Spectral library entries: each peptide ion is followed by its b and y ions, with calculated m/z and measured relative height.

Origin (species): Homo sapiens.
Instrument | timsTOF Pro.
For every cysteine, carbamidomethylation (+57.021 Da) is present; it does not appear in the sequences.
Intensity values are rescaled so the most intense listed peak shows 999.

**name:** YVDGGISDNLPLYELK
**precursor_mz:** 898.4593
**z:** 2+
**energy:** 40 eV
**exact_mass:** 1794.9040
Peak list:
MZ = 378.166, abundance = 318, id = b3; MZ = 389.239, abundance = 759, id = y3; MZ = 492.209, abundance = 403, id = b5; MZ = 605.293, abundance = 999, id = b6; MZ = 665.387, abundance = 589, id = y5; MZ = 692.325, abundance = 387, id = b7; MZ = 762.440, abundance = 937, id = y6; MZ = 875.524, abundance = 666, id = y7;
MZ = 921.395, abundance = 542, id = b9; MZ = 989.567, abundance = 472, id = y8; MZ = 1034.479, abundance = 581, id = b10; MZ = 1104.594, abundance = 356, id = y9; MZ = 1191.626, abundance = 751, id = y10; MZ = 1361.731, abundance = 403, id = y12
$$$$

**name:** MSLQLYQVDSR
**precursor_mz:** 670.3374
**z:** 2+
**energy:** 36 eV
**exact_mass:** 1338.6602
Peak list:
MZ = 262.151, abundance = 380, id = y2; MZ = 332.164, abundance = 234, id = b3; MZ = 460.222, abundance = 397, id = b4; MZ = 476.246, abundance = 473, id = y4; MZ = 573.307, abundance = 263, id = b5; MZ = 604.305, abundance = 345, id = y5; MZ = 736.370, abundance = 275, id = b6; MZ = 767.368, abundance = 999, id = y6;
MZ = 880.452, abundance = 777, id = y7; MZ = 1008.511, abundance = 187, id = y8; MZ = 1121.595, abundance = 491, id = y9; MZ = 1208.627, abundance = 391, id = y10
$$$$

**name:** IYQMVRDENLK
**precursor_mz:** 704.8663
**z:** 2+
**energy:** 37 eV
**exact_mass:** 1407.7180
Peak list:
MZ = 374.240, abundance = 740, id = y3; MZ = 635.322, abundance = 306, id = b5; MZ = 774.410, abundance = 787, id = y6; MZ = 1004.519, abundance = 999, id = y8; MZ = 1035.493, abundance = 940, id = b8; MZ = 1132.578, abundance = 259, id = y9; MZ = 1149.536, abundance = 705, id = b9
$$$$

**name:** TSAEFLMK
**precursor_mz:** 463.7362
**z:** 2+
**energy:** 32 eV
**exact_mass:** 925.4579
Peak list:
MZ = 278.153, abundance = 437, id = y2; MZ = 391.237, abundance = 787, id = y3; MZ = 649.319, abundance = 999, id = b6; MZ = 667.348, abundance = 874, id = y5; MZ = 738.385, abundance = 749, id = y6; MZ = 825.417, abundance = 912, id = y7
$$$$

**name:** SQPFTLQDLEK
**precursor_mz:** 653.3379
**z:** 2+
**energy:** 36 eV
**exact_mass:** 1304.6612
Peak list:
MZ = 389.239, abundance = 999, id = y3; MZ = 504.266, abundance = 362, id = y4; MZ = 632.325, abundance = 787, id = y5; MZ = 745.409, abundance = 899, id = y6; MZ = 846.457, abundance = 425, id = y7; MZ = 993.525, abundance = 849, id = y8; MZ = 1090.578, abundance = 524, id = y9
$$$$

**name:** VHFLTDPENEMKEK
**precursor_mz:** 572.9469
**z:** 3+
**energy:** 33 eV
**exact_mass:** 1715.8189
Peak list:
MZ = 237.135, abundance = 551, id = b2; MZ = 384.203, abundance = 999, id = b3; MZ = 404.250, abundance = 320, id = y3; MZ = 497.287, abundance = 300, id = b4; MZ = 502.740, abundance = 409, id = y8++; MZ = 535.291, abundance = 340, id = y4; MZ = 664.333, abundance = 300, id = y5; MZ = 713.362, abundance = 374, id = b6;
MZ = 740.853, abundance = 517, id = y12++; MZ = 778.376, abundance = 305, id = y6; MZ = 810.414, abundance = 468, id = b7; MZ = 907.419, abundance = 261, id = y7; MZ = 1004.472, abundance = 413, id = y8
$$$$

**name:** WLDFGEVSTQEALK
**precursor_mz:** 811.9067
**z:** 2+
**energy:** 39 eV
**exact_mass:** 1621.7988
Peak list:
MZ = 300.171, abundance = 999, id = b2; MZ = 415.198, abundance = 599, id = b3; MZ = 460.277, abundance = 541, id = y4; MZ = 562.266, abundance = 541, id = b4; MZ = 588.335, abundance = 391, id = y5; MZ = 689.383, abundance = 766, id = y6; MZ = 776.415, abundance = 891, id = y7; MZ = 875.483, abundance = 275, id = y8;
MZ = 1004.526, abundance = 816, id = y9; MZ = 1061.547, abundance = 508, id = y10; MZ = 1208.616, abundance = 416, id = y11; MZ = 1323.643, abundance = 191, id = y12; MZ = 1363.616, abundance = 383, id = b12
$$$$

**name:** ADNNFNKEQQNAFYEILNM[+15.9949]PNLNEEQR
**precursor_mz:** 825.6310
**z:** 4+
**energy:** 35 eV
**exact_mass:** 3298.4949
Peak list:
MZ = 301.114, abundance = 759, id = b3; MZ = 303.178, abundance = 570, id = y2; MZ = 415.157, abundance = 759, id = b4; MZ = 561.263, abundance = 545, id = y4; MZ = 562.226, abundance = 999, id = b5; MZ = 573.764, abundance = 958, id = y9++; MZ = 630.786, abundance = 710, id = y10++; MZ = 652.287, abundance = 685, id = b11++;
MZ = 675.306, abundance = 396, id = y5; MZ = 761.339, abundance = 859, id = b13++; MZ = 788.390, abundance = 892, id = y6; MZ = 889.923, abundance = 793, id = y14++; MZ = 902.433, abundance = 487, id = y7; MZ = 933.406, abundance = 165, id = b8; MZ = 999.485, abundance = 388, id = y8; MZ = 1061.465, abundance = 487, id = b9;
MZ = 1146.521, abundance = 380, id = y9; MZ = 1151.016, abundance = 438, id = b19++
$$$$

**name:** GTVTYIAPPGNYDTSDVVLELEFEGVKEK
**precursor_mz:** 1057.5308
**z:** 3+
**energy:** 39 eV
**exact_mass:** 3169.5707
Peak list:
MZ = 635.340, abundance = 385, id = b6; MZ = 689.383, abundance = 354, id = y6; MZ = 706.377, abundance = 687, id = b7; MZ = 965.494, abundance = 219, id = y8; MZ = 1050.523, abundance = 999, id = y18++; MZ = 1233.108, abundance = 572, id = y22++; MZ = 1234.610, abundance = 536, id = b12; MZ = 1268.626, abundance = 645, id = y23++;
MZ = 1457.224, abundance = 473, id = y26++
$$$$

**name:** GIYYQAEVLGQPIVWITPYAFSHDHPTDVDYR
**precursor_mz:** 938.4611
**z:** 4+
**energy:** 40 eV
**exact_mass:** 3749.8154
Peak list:
MZ = 338.182, abundance = 652, id = y2; MZ = 552.278, abundance = 452, id = y4; MZ = 696.335, abundance = 434, id = b6; MZ = 825.378, abundance = 243, id = b7; MZ = 865.405, abundance = 608, id = y7; MZ = 910.405, abundance = 634, id = y15++; MZ = 924.446, abundance = 530, id = b8; MZ = 960.929, abundance = 999, id = y16++;
MZ = 1002.464, abundance = 217, id = y8; MZ = 1017.471, abundance = 773, id = y17++; MZ = 1037.530, abundance = 678, id = b9; MZ = 1110.511, abundance = 573, id = y18++; MZ = 1341.582, abundance = 417, id = y11
$$$$

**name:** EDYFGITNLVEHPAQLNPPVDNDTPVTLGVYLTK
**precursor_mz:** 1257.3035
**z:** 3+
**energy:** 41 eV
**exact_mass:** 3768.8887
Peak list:
MZ = 524.308, abundance = 620, id = y4; MZ = 914.449, abundance = 842, id = b16++; MZ = 914.988, abundance = 83, id = y17++; MZ = 971.471, abundance = 740, id = b17++; MZ = 972.010, abundance = 999, id = y18++; MZ = 1019.997, abundance = 500, id = b18++; MZ = 1118.058, abundance = 527, id = b20++; MZ = 1191.698, abundance = 490, id = y11;
MZ = 1245.155, abundance = 537, id = y23++; MZ = 1472.774, abundance = 518, id = y27++; MZ = 1535.795, abundance = 370, id = y14
$$$$

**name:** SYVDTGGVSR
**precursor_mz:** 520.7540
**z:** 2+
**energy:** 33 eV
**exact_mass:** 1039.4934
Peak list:
MZ = 418.241, abundance = 287, id = y4; MZ = 475.262, abundance = 287, id = y5; MZ = 576.310, abundance = 850, id = y6; MZ = 691.337, abundance = 999, id = y7; MZ = 790.405, abundance = 588, id = y8; MZ = 953.469, abundance = 174, id = y9
$$$$

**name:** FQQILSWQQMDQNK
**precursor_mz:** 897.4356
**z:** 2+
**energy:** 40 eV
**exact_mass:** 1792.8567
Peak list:
MZ = 276.134, abundance = 959, id = b2; MZ = 404.193, abundance = 551, id = b3; MZ = 504.241, abundance = 655, id = y4; MZ = 517.277, abundance = 759, id = b4; MZ = 630.361, abundance = 999, id = b5; MZ = 635.282, abundance = 623, id = y5; MZ = 717.393, abundance = 559, id = b6; MZ = 763.340, abundance = 431, id = y6;
MZ = 891.399, abundance = 304, id = y7; MZ = 1077.478, abundance = 775, id = y8; MZ = 1159.589, abundance = 471, id = b9; MZ = 1164.510, abundance = 895, id = y9; MZ = 1277.594, abundance = 408, id = y10; MZ = 1390.678, abundance = 503, id = y11; MZ = 1647.758, abundance = 304, id = b13
$$$$

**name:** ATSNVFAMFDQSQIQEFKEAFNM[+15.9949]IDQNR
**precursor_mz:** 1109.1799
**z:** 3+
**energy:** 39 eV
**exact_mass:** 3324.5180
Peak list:
MZ = 374.167, abundance = 787, id = b4; MZ = 417.220, abundance = 649, id = y3; MZ = 473.235, abundance = 255, id = b5; MZ = 532.247, abundance = 481, id = y4; MZ = 620.304, abundance = 539, id = b6; MZ = 645.331, abundance = 335, id = y5; MZ = 691.330, abundance = 554, id = y11++; MZ = 822.381, abundance = 299, id = b8;
MZ = 949.957, abundance = 438, id = y15++; MZ = 969.450, abundance = 328, id = b9; MZ = 1057.502, abundance = 868, id = y17++; MZ = 1252.579, abundance = 999, id = y20++; MZ = 1341.104, abundance = 569, id = b23++; MZ = 1427.626, abundance = 707, id = b13
$$$$